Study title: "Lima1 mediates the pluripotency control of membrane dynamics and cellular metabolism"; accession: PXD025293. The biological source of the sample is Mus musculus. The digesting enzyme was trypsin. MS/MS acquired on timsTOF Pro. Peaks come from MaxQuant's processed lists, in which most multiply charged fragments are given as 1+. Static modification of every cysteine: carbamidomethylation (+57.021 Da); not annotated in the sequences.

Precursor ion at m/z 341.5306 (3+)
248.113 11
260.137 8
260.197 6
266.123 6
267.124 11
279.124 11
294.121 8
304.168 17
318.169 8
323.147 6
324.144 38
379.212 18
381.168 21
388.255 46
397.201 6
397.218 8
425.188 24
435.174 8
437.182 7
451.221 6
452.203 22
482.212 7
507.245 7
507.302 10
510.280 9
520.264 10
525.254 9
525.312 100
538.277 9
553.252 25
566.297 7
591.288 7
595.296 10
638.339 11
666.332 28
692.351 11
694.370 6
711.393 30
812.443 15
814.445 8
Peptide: PLTWHGALK
P(correct): 99%
Modifications: none
Chemical formula: C49H75N13O11
Share of listed intensity explained: 47%
Cleavages seen: 6 of 8
Protein's organism: Mus musculus
Order not fixed by the main ion series: P1-L2, L8-K9
Ion assignments:
y2	260.197
internal-HGA	266.123
b5++	318.169
internal-WHG	381.168
y4	388.255
internal-WHGA	452.203
internal-TWHG	482.212
y5	525.312
internal-LTWH	538.277
b6	692.351
y6-NH3	694.370
y6	711.393
y7	812.443